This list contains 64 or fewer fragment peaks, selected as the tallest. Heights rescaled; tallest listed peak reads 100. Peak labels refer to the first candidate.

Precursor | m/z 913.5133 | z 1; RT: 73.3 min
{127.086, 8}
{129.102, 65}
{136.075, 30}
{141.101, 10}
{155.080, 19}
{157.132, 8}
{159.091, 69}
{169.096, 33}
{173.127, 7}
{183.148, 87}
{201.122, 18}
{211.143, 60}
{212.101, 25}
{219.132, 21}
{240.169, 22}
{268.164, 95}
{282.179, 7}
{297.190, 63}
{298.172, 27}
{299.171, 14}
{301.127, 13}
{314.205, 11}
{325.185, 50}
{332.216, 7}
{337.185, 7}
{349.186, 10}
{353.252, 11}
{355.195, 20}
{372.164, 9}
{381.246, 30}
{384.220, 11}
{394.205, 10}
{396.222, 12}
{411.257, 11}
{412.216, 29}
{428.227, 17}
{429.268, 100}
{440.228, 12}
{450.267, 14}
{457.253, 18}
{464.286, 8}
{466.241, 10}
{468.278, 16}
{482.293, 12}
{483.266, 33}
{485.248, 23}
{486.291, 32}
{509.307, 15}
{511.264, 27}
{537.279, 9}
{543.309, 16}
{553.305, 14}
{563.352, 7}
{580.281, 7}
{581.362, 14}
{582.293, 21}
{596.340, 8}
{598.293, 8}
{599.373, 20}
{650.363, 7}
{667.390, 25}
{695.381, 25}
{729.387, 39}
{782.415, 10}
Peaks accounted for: 219.132 y2+; 332.216 y3+; 429.268 y4+; 486.291 y5+; 543.309 y6+; 729.387 y7+; 428.227 b4+; 485.248 b5+; 582.293 b6+; 695.381 b7+; 782.415 b8+; 201.122 y2-H2O+; 314.205 y3-H2O+; 411.257 y4-H2O+; 468.278 y5-H2O+; 157.132 a2+; 457.253 a5+; 667.390 a7+; 212.101 internal GGP; 268.164 internal GPI; 298.172 internal PIS; 301.127 internal WGG; 325.185 internal GGPI; 355.195 internal GPIS; 159.091 immonium W
Suggested sequence: ALWGGPISL, 0.99
Mods: none
Molecular formula: C44H68N10O11
Theoretical neutral mass: 912.5069 Da
Share of listed intensity explained: 48%
Bond coverage: 7 of 8
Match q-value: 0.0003
Taxon: Homo sapiens
Precursor neutral mass: 912.506 Da
Stretches of unproven order: A1-L2

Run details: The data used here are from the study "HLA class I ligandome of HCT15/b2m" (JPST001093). Sample origin: Homo sapiens. A protease was not used on the sample before the peptides were measured. Analysis was carried out on Q Exactive.